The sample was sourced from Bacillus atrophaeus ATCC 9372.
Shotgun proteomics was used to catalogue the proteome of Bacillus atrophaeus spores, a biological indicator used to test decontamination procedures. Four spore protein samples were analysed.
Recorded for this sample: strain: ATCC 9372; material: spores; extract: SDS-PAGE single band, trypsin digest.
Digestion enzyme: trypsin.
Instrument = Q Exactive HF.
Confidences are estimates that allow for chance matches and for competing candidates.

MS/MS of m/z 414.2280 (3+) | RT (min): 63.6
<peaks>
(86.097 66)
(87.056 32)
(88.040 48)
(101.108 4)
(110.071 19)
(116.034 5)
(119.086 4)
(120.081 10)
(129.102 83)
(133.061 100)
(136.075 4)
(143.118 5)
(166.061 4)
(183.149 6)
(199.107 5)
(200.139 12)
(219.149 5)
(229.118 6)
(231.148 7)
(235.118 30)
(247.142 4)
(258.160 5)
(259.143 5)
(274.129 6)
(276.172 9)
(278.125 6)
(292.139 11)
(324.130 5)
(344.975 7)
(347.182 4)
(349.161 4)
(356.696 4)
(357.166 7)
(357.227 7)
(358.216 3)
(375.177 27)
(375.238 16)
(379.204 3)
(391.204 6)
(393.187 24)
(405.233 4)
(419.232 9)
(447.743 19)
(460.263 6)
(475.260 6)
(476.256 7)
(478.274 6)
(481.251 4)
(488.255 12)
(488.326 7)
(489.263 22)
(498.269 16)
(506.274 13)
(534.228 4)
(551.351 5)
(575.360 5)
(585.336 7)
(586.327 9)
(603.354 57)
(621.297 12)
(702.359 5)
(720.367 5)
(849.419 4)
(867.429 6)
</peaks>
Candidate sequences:
- KFVIDPHGTLN: very strong
PTMs: none | Chemical formula: C57H89N15O16 | Calculated mass: 1239.6612 Da | Precursor mass error: +0.8 ppm | Share of listed intensity explained: 67% | Backbone bonds with an ion: 8 of 10 | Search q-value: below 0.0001 | Protein: Dehydrogenase (BATR1942_18190, A0ABM5M369) | Protein positions: 393-403 | Species: Bacillus atrophaeus | Measured neutral mass: 1239.662 Da | Stretches of unproven order: K1-F2, P6-H7
Ions assigned: 86.097 imm L/I; 87.056 imm N; 88.040 imm D; 101.108 a1; 110.071 imm H; 116.034 y1-NH3; 120.081 imm F; 133.061 y1; 219.149 internal-FV-CO; 229.118 y2-NH3; 235.118 internal-PH; 247.142 internal-FV; 258.160 b2-H2O; 259.143 b2-NH3; 276.172 b2; 292.139 internal-PHG; 357.227 b3-H2O; 358.216 b3-NH3; 375.238 b3; 393.187 internal-PHGT; 419.232 b7²⁺; 447.743 b8²⁺; 488.326 b4; 489.263 b9-H2O²⁺; 498.269 b9²⁺; 506.274 internal-PHGTL; 585.336 b5-H2O; 586.327 b5-NH3; 603.354 b5; 621.297 y6-NH3; 849.419 y8-NH3